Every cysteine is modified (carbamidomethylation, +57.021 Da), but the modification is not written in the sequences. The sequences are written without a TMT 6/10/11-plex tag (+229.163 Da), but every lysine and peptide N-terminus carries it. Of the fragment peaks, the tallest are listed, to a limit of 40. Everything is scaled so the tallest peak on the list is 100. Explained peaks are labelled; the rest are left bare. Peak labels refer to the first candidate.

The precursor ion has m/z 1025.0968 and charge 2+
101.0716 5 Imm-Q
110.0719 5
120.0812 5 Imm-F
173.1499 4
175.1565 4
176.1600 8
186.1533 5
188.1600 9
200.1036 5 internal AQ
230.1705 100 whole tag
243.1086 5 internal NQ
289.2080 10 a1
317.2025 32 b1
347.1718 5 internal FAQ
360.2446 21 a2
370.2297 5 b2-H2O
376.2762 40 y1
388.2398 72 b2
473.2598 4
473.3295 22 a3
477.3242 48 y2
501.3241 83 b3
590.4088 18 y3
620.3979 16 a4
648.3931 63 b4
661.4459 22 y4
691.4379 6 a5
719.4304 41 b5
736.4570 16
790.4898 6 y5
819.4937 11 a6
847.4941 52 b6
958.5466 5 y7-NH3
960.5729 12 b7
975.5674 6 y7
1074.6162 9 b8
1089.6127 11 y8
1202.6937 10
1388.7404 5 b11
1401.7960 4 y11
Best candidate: SALFAQLNQGEAITK
Reliability: very strong, 99%
Mods: only the fixed ones
Molecular formula: C86[13C]8H155N21[15N]2O27
Precursor error: +5.8 ppm
Bonds covered: 13 of 14
Measured neutral mass: 2048.179 Da
Order not fixed by the main ion series: Q9-G10

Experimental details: Species sampled: Mus musculus. Conditions of this sample: material: skeletal muscle. Protease used: trypsin. Spectra from Q Exactive HF.